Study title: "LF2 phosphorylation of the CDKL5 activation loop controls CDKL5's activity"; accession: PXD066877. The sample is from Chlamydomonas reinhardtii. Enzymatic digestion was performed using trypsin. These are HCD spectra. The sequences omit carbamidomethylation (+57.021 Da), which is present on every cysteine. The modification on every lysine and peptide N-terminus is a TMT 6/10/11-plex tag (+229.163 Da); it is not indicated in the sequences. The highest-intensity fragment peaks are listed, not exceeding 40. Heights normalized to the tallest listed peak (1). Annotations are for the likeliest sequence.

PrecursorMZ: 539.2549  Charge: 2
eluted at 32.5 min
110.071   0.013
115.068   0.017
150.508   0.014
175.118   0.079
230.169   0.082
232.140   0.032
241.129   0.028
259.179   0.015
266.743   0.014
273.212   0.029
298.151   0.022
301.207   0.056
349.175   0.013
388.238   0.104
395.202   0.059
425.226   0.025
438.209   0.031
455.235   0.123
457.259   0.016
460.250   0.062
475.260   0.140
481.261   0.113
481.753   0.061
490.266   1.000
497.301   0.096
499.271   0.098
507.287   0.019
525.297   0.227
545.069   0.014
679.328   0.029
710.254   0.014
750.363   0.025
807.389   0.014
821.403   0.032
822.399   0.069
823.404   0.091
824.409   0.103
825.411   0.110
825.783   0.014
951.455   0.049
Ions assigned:
490.27 → precursor-H3PO4 2+
525.30 → b3
455.24 → y5-H3PO4
388.24 → b2
497.30 → a3
230.17 → intact tag
175.12 → y1
301.21 → b1
232.14 → y2
273.21 → a1
679.33 → y7-H3PO4
507.29 → b3-H2O
110.07 → imm H
Candidates, best first:
* ASHPGS[+79.9663]GR, very strong
Mods: phosphorylation on S6 | Calculated mass: 1076.4967 Da | Explained intensity: 60% | Bonds covered: 5 of 7 | Species: Chlamydomonas reinhardtii | Neutral mass: 1076.495 Da | Order taken from the database: P4-S6